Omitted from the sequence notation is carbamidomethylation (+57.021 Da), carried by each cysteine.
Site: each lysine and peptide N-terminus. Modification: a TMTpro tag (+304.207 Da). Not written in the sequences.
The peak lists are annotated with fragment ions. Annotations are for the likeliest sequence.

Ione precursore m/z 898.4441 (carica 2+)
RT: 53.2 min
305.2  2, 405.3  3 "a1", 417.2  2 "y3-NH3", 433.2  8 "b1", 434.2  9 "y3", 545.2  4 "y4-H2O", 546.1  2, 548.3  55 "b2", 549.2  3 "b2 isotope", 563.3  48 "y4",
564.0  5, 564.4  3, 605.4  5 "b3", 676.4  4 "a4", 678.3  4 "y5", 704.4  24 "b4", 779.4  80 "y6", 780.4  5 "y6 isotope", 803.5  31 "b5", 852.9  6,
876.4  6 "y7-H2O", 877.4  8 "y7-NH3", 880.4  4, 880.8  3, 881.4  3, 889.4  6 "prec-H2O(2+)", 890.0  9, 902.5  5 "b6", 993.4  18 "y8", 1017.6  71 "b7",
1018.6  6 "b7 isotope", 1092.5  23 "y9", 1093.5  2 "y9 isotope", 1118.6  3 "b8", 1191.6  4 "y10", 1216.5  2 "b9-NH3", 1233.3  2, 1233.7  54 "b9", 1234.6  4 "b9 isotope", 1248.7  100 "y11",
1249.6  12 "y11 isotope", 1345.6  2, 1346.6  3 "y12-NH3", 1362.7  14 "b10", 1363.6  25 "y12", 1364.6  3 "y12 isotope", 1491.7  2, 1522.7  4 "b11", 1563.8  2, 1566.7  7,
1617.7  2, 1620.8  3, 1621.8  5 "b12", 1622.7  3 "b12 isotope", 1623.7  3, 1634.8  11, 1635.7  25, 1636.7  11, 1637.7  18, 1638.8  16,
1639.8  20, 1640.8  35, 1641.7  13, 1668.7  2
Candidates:
#1 QDGVVVDTDECVR | 0.99
Chemical formula: C67[13C]7H123N19[15N]2O28S
Theoretical neutral mass: 1794.8743 Da
Error: -0.3 ppm
Share of listed intensity explained: 76%
Backbone bonds with an ion: 12 of 12
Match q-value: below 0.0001
Source protein: acetyl-CoA C-acyltransferase (KY5_7306, A0A291QLH1)
Observed mass: 1794.874 Da
Residues whose order the peaks leave open: none

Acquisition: The sample was taken from Streptomyces formicae. Sample conditions: material: whole-cell biomass; medium: SFM agar; time: 5 days growth. Protein digestion was performed with trypsin. Mass spectrometer Orbitrap Eclipse, fragmentation CID. Fragment masses are of low resolution, good to about 0.5 m/z.